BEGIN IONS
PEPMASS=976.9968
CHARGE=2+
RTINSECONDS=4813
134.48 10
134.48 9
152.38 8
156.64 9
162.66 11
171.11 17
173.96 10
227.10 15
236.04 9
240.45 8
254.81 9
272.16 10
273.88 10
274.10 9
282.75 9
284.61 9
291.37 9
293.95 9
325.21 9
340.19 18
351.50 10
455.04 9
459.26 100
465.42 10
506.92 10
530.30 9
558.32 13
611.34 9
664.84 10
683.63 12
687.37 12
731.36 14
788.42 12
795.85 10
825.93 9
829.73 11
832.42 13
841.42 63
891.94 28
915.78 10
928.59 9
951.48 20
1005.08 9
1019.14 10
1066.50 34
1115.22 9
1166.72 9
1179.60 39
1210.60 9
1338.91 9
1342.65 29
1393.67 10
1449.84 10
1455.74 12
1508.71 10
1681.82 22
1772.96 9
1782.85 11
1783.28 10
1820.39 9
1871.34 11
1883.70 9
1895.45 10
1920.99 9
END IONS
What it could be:
1) AVTPELYLDYTEVPNTK (confident)
Formula: C89H137N19O30
Precursor error: +0.6 ppm
Measured neutral mass: 1951.979 Da
Assigned peaks: b2 at 171.11 | int PE at 227.10 | b3 at 272.16 | int PEL at 340.19 | y4 at 459.26 | y5 at 558.32 | b6 at 611.34 | y6 at 687.37 | int PELYLD at 731.36 | y7 at 788.42 | y14-H2O++ at 832.42 | y14++ at 841.42 | y15++ at 891.94 | y8 at 951.48 | y9 at 1066.50 | y10 at 1179.60 | y11 at 1342.65 | y12 at 1455.74 | y14 at 1681.82

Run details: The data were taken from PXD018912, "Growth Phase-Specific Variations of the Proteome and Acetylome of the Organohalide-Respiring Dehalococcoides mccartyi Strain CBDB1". Taxon: Dehalococcoides mccartyi CBDB1. Urea lysis with freeze/thaw and sonication, DTT/IAA, trypsin digestion, C18 desalting; acetyl-lysine peptides enriched with PTMScan antibody beads; nanoLC C18 100 min gradient, Orbitrap Fusion or Q Exactive HF, HCD data-dependent acquisition. Recorded for this sample: strain: CBDB1; material: cells; medium: carbonate-buffered synthetic medium with acetate, hydrogen and 1,2,3-trichlorobenzene. Enzyme: trypsin.